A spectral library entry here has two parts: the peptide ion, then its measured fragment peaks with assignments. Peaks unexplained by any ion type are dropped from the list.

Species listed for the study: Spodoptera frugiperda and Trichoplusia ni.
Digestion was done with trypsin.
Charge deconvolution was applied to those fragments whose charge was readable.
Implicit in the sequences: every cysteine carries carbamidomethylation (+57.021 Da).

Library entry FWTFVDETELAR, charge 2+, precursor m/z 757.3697
* 120.081 = 15.9% immonium F
* 159.092 = 7.6% immonium W
* 175.120 = 4.3% y1
* 221.128 = 3.6% TF-CO internal
* 249.123 = 2.9% TF internal
* 306.160 = 23.4% a2
* 334.155 = 26.4% b2
* 417.195 = 8.2% b3-H2O
* 435.204 = 3.5% b3
* 589.333 = 9.0% y5
* 700.361 = 2.4% y6-H2O
* 718.374 = 15.1% y6
* 833.401 = 52.4% y7
* 932.471 = 42.2% y8
* 1079.536 = 55.5% y9
* 1180.583 = 100.0% y10
Confidence: 99%

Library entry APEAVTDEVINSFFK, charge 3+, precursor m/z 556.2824
* 120.081 = 12.8% immonium F
* 129.102 = 5.2% y1-H2O
* 141.102 = 53.1% a2
* 147.113 = 14.7% y1
* 169.098 = 54.2% b2
* 294.181 = 19.4% y2
* 298.139 = 22.1% b3
* 327.203 = 13.3% VIN internal
* 346.124 = 6.2% TDE internal
* 369.177 = 17.1% b4
* 397.208 = 12.2% PEAV internal
* 440.254 = 6.1% a5
* 441.251 = 6.9% y3
* 468.247 = 20.5% b5
* 528.285 = 25.3% y4
* 613.282 = 5.0% PEAVTD internal
* 625.289 = 5.0% y5-NH3
* 642.326 = 75.8% y5
* 666.312 = 4.6% b7-H2O
* 684.322 = 22.6% b7
* 755.409 = 100.0% y6
* 813.369 = 54.1% b8
* 854.485 = 13.3% y7
* 912.426 = 11.8% b9
Confidence: 99%